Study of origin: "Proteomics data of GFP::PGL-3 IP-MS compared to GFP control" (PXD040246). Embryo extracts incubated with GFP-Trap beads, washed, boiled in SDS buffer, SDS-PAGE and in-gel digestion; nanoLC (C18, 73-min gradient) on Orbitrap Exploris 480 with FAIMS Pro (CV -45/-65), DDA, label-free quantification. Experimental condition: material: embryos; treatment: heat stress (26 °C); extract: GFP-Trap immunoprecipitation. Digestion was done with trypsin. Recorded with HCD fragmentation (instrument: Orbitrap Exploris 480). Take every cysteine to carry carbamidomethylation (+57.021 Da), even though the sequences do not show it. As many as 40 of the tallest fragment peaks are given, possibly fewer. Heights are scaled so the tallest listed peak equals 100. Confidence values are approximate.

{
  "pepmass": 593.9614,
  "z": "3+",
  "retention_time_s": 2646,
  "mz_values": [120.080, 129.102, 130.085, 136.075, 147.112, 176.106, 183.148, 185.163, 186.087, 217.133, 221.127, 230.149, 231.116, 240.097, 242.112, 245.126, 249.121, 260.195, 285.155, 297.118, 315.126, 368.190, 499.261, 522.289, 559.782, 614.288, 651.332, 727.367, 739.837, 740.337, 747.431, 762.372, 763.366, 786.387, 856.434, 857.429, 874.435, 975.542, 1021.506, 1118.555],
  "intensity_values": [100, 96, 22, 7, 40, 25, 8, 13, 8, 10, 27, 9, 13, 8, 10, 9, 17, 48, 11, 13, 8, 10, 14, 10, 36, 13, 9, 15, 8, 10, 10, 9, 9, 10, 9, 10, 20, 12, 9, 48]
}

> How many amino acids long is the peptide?
Peptide length = 15 residues.

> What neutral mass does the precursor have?
Take the m/z, subtract 1.00728, multiply what remains by 3, and you get 1778.862 Da.

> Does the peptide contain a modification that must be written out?
No.

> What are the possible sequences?
- FTEQGVPFFIDHQSK (prob. 99%)

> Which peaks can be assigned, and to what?
120.080 = F immonium | 129.102 = y1-18 | 130.085 = y1-17 | 147.112 = y1 | 186.087 = internal QG | 217.133 = internal PF-28 | 221.127 = a2 | 245.126 = internal PF | 249.121 = b2 | 285.155 = internal QGV | 297.118 = internal EQG-18 | 315.126 = internal EQG | 499.261 = y4 | 559.782 = y9(2+) | 614.288 = y5 | 727.367 = y6 | 856.434 = y7-18 | 874.435 = y7 | 1021.506 = y8 | 1118.555 = y9